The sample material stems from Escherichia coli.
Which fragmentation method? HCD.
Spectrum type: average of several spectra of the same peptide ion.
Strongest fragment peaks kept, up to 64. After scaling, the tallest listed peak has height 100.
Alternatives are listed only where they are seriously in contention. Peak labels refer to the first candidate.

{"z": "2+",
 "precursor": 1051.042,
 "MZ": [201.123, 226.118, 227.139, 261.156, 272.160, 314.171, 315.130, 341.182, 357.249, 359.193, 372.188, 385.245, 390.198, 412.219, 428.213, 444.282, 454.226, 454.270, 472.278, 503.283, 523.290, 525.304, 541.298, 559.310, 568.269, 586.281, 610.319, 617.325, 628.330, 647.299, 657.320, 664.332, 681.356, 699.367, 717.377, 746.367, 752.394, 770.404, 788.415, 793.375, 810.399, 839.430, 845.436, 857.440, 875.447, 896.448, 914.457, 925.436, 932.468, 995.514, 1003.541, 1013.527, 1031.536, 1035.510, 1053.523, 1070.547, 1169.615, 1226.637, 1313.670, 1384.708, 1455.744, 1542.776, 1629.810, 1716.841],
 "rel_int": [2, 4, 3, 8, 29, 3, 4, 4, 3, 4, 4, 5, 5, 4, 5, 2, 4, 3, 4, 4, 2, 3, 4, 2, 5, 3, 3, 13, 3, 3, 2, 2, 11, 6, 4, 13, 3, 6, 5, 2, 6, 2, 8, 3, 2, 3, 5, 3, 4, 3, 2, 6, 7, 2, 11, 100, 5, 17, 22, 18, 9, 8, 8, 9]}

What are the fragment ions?
261.156 is y2 +NK | 390.198 is y3 +E | 503.283 is y4 +L | 617.325 is y5 +N | 746.367 is y6 +E | 845.436 is y7 +V | 1070.547 is y9 +PQ | 1169.615 is y10 +V | 1226.637 is y11 +G | 1313.670 is y12 +S | 1384.708 is y13 +A | 1455.744 is y14 +A | 1542.776 is y15 +S | 1629.810 is y16 +S | 1716.841 is y17 +S | 272.160 is b3 +TGL | 385.245 is b4 +L | 472.278 is b5 +S | 559.310 is b6 +S | 717.377 is b8 +SA | 788.415 is b9 +A | 875.447 is b10 +S | 932.468 is b11 +G | 1031.536 is b12 +V | 372.188 is y3-H2O | 1053.523 is y9-NH3 | 454.270 is b5-H2O | 541.298 is b6-H2O | 628.330 is b7-H2O | 699.367 is b8-H2O | 770.404 is b9-H2O | 857.440 is b10-H2O | 914.457 is b11-H2O | 1013.527 is b12-H2O | 357.249 is a4 | 444.282 is a5 | 1003.541 is a12 | 201.123 is LS internal | 226.118 is PQ internal | 341.182 is SGVP internal | 454.226 is PQVE internal | 568.269 is PQVEN internal | 681.356 is PQVENL internal

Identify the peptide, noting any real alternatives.
TGLLSSSAASGVPQVENLENK (prob. 0.99)